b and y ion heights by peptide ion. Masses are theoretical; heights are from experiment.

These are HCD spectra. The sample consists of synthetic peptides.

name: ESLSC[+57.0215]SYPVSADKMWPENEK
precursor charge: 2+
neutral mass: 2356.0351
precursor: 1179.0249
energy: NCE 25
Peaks
mz:390.198, relInt:146, ann:y3
mz:616.294, relInt:999, ann:y5
mz:802.373, relInt:196, ann:y6
mz:827.324, relInt:120, ann:b7
mz:970.930, relInt:118, ann:y16²⁺
mz:1014.445, relInt:130, ann:y17²⁺
mz:1023.445, relInt:140, ann:b9
mz:1061.508, relInt:127, ann:y8
mz:1070.988, relInt:155, ann:y18²⁺
mz:1105.972, relInt:176, ann:b19²⁺
mz:1114.504, relInt:249, ann:y19²⁺
mz:1176.535, relInt:99, ann:y9
mz:1247.573, relInt:86, ann:y10
mz:1334.604, relInt:241, ann:y11
mz:1530.726, relInt:837, ann:y13
mz:1555.677, relInt:213, ann:b14
mz:1693.789, relInt:85, ann:y14
mz:1741.756, relInt:498, ann:b15
END

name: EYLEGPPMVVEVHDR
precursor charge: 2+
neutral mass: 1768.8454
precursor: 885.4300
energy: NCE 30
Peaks
mz:175.119, relInt:266, ann:y1
mz:290.146, relInt:82, ann:y2
mz:293.113, relInt:781, ann:b2
mz:406.197, relInt:167, ann:b3
mz:427.205, relInt:240, ann:y3
mz:492.750, relInt:18, ann:y8²⁺
mz:526.273, relInt:240, ann:y4
mz:541.277, relInt:177, ann:y9²⁺
mz:589.803, relInt:999, ann:y10²⁺
mz:618.314, relInt:162, ann:y11²⁺
mz:655.316, relInt:312, ann:y5
mz:739.377, relInt:72, ann:y13²⁺
mz:754.384, relInt:456, ann:y6
mz:853.453, relInt:319, ann:y7
mz:984.493, relInt:161, ann:y8
mz:1016.476, relInt:98, ann:b9
mz:1081.546, relInt:709, ann:y9
mz:1178.599, relInt:692, ann:y10
mz:1235.620, relInt:916, ann:y11
mz:1364.663, relInt:298, ann:y12
mz:1477.747, relInt:67, ann:y13
END

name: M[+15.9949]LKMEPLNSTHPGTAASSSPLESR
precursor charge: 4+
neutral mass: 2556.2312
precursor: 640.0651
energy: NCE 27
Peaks
mz:175.119, relInt:21, ann:y1
mz:261.127, relInt:26, ann:b2
mz:262.151, relInt:70, ann:y2
mz:301.169, relInt:572, ann:y5²⁺
mz:344.685, relInt:126, ann:y6²⁺
mz:373.682, relInt:137, ann:b6²⁺
mz:388.201, relInt:10, ann:y7²⁺
mz:389.222, relInt:11, ann:b3
mz:391.194, relInt:125, ann:y3
mz:430.224, relInt:40, ann:b7²⁺
mz:431.717, relInt:9, ann:y8²⁺
mz:467.235, relInt:11, ann:y9²⁺
mz:487.246, relInt:36, ann:b8²⁺
mz:504.278, relInt:160, ann:y4
mz:520.262, relInt:23, ann:b4
mz:530.762, relInt:10, ann:b9²⁺
mz:542.266, relInt:50, ann:b15³⁺
mz:565.945, relInt:42, ann:b16³⁺
mz:594.955, relInt:40, ann:b17³⁺
mz:601.330, relInt:999, ann:y5
mz:649.305, relInt:96, ann:b5
mz:649.815, relInt:32, ann:b11²⁺
mz:688.362, relInt:219, ann:y6
mz:698.342, relInt:8, ann:b12²⁺
mz:746.358, relInt:21, ann:b6
mz:749.368, relInt:10, ann:y15²⁺
mz:775.394, relInt:125, ann:y7
mz:777.376, relInt:65, ann:b14²⁺
mz:795.047, relInt:9, ann:b23³⁺
mz:812.895, relInt:251, ann:b15²⁺
mz:848.413, relInt:318, ann:b16²⁺
mz:849.906, relInt:114, ann:y17²⁺
mz:859.442, relInt:47, ann:b7
mz:862.427, relInt:80, ann:y8
mz:891.929, relInt:136, ann:b17²⁺
mz:933.464, relInt:12, ann:y9
mz:935.445, relInt:69, ann:b18²⁺
mz:978.961, relInt:74, ann:b19²⁺
mz:1161.564, relInt:8, ann:b10
mz:1259.623, relInt:11, ann:y13
mz:1298.623, relInt:31, ann:b11
END